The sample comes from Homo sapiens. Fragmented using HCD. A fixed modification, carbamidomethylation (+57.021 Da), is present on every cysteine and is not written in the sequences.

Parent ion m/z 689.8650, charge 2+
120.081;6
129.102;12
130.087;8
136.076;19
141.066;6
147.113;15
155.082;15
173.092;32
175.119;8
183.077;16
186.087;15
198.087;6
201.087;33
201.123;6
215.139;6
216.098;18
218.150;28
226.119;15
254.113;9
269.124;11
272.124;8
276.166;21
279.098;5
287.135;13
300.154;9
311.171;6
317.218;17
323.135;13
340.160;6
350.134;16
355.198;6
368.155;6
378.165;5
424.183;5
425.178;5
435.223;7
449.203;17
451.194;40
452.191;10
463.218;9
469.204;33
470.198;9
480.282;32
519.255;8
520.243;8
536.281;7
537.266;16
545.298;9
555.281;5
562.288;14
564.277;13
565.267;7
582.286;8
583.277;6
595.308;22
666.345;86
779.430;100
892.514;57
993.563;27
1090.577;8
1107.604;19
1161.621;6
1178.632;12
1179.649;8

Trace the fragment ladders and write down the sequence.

The precursor at m/z 689.8650, charge 2+, has a neutral mass of 1377.715 Da.

With water plus a proton (19.018) as the starting point, the y ladder from the C-terminus reads:
y1 147.113: +128.095 = K
y2 218.150: +71.037 = A
y3 317.218: +99.068 = V
y4 480.282: +163.064 = Y
y5 595.308: +115.026 = D
y6 666.345: +71.037 = A
y7 779.430: +113.085 = L/I
y8 892.514: +113.084 = L/I
y9 993.563: +101.049 = T
y10 1107.604: +114.041 = N
y11 1178.632: +71.028 = A
Spacing between the final y ion and MH+: 200.09 = a gap that fits A + E (order open)

Here is the b series, read from the N-terminus and starting from a proton (1.007):
b2 201.087: +200.080 = a gap that fits A + E (order open)
b3 272.124: +71.037 = A

The steps fix {200.080}ANTLLADYVAK, where a mass stands for residues that they leave open. L = Leu or Ile.

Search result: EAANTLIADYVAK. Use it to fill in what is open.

200.080: EA, 200.080 by calculation
Whole peptide: calculated 1377.714 Da, measured 1377.715.

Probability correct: 0.99
Explained peaks: y1-H2O = 129.102; y1-NH3 = 130.087; immonium Y = 136.076; y1 = 147.113; a2 = 173.092; b2-H2O = 183.077; internal AN = 186.087; internal NT-H2O = 198.087; b2 = 201.087; y2-NH3 = 201.123; internal TL = 215.139; internal NT = 216.098; y2 = 218.150; b3-H2O = 254.113; internal ANT-H2O = 269.124; b3 = 272.124; internal DY = 279.098; internal ANT = 287.135; internal IAD = 300.154; y3 = 317.218; internal ADY = 350.134; b4-H2O = 368.155; internal DYV = 378.165; internal ADYV = 449.203; internal IADY = 463.218; b5-H2O = 469.204; y4 = 480.282; y10-H2O++ = 545.298; b6-H2O = 582.286; b6-NH3 = 583.277; y5 = 595.308; y6 = 666.345; y7 = 779.430; y8 = 892.514; y9 = 993.563; y10-NH3 = 1090.577; y10 = 1107.604; y11-NH3 = 1161.621; y11 = 1178.632